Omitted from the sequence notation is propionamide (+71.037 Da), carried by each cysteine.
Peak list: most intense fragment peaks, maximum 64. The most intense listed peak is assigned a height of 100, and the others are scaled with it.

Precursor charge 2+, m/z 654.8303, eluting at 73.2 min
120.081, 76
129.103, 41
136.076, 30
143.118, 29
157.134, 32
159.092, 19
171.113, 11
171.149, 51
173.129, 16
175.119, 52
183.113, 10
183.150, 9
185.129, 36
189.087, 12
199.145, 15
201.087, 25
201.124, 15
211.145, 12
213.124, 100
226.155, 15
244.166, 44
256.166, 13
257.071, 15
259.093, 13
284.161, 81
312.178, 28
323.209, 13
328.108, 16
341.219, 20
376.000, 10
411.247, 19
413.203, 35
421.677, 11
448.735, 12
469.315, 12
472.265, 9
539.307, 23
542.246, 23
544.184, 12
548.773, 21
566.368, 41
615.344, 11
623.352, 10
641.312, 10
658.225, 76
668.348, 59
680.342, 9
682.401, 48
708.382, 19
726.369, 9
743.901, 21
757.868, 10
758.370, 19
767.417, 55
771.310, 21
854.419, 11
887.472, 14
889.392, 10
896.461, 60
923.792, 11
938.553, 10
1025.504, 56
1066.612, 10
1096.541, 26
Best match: [+27.9949]-ALAEEVEQVHR
Estimated confidence: good
Close rivals: none
Modified residues: formylation on the N-terminus
Elemental formula: C55H89N17O20
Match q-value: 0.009
Protein match: Apolipoprotein L2 (APOL2, Q9BQE5)
Protein positions: 101-111
Organism: Homo sapiens
Assignments: y1 175.119 | y2 312.178 | y3 411.247 | y4 539.307 | y5 668.348 | y6 767.417 | y7 896.461 | y7 2+ 448.735 | y8 1025.504 | y9 1096.541 | y9 2+ 548.773 | b2 213.124 | b3 284.161 | b4 413.203 | b5 542.246 | b6 641.312 | a2 185.129 | a3 256.166 | internal AE 201.087 | internal EE 259.093

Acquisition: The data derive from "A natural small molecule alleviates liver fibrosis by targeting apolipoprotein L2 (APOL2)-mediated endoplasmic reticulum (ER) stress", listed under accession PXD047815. The sample derives from Homo sapiens. The study examines the role of APOL2 in liver fibrosis and how a natural small molecule acting on APOL2-mediated ER stress relieves fibrosis. Immunoprecipitation-mass spectrometry with an anti-APOL2 antibody, against an IgG control, was used to find APOL2 interaction partners in TGF-β1-stimulated LX-2 hepatic stellate cells. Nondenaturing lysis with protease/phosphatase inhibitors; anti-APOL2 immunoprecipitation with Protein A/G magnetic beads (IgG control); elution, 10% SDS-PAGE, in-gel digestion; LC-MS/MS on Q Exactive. Recorded for this sample: strain: LX-2; material: cell lysate; treatment: TGF-β1. Cleaved with trypsin. Instrument used: Q Exactive. Fragmentation used: HCD.